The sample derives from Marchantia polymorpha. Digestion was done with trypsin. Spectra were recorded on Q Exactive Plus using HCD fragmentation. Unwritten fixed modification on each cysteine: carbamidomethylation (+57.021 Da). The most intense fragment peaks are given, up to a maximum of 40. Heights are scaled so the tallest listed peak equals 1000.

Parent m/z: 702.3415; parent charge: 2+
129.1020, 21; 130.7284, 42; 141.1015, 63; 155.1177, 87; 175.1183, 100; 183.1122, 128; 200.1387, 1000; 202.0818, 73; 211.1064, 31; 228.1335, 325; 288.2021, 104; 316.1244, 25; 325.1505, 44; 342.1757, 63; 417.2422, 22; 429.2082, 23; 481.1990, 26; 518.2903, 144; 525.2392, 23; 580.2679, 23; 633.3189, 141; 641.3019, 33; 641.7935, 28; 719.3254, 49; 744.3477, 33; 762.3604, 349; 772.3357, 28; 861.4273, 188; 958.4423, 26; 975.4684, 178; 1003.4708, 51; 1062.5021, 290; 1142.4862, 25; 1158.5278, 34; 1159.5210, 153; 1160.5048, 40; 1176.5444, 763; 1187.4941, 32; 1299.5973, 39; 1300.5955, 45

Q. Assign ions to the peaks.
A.
200.1387	a2
1176.5444	y10
762.3604	y6
228.1335	b2
1062.5021	y9
861.4273	y7
975.4684	y8
1159.5210	y10-NH3
518.2903	y4
633.3189	y5
288.2021	y2
175.1183	y1
202.0818	int(NS)
342.1757	b3
325.1505	b3-NH3
1158.5278	y10-H2O
744.3477	y6-H2O
211.1064	b2-NH3
958.4423	y8-NH3
316.1244	int(NSN)
580.2679	y10-NH3(2+)
429.2082	b4
525.2392	b5-H2O
417.2422	y3

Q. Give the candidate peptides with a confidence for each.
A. NINSNVEDTELR [secure, 99%]

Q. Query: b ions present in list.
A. b2, b3 and b4.

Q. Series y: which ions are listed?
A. y1, y2, y3, y4, y5, y6, y7, y8, y9 and y10.

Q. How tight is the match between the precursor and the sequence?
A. We calculate m/z 702.3417, so the error is -0.3 ppm.

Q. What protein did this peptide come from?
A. RRM domain-containing protein (AXG93_4324s1470, A0A176W012), residues 334 to 345.